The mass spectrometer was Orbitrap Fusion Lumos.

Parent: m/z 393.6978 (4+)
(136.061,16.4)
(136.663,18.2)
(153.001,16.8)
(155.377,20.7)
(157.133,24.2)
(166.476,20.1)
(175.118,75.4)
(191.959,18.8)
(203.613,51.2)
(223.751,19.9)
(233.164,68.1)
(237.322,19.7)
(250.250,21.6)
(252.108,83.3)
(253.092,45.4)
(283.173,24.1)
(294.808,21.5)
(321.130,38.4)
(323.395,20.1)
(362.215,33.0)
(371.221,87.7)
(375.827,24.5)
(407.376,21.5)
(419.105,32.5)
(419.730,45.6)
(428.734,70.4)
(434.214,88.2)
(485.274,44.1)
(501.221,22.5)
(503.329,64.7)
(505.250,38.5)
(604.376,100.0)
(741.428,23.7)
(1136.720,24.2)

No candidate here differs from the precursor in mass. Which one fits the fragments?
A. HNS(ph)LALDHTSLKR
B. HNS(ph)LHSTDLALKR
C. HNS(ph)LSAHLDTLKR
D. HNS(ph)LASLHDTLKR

A = HNS(ph)LALDHTSLKR. b and y ions matched in the spectrum: 9 for A, 4 for B, 3 for C and 4 for D.

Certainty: 99%
Peak labels:
175.12	y1
252.11	b2
253.09	internal DH
321.13	b3-H3PO4
362.22	y6-H2O++
371.22	y6++
419.11	b3
419.73	y7-H2O++
428.73	y7++
434.21	b4-H3PO4
485.27	y8++
503.33	y4
505.25	b5-H3PO4
604.38	y5
741.43	y6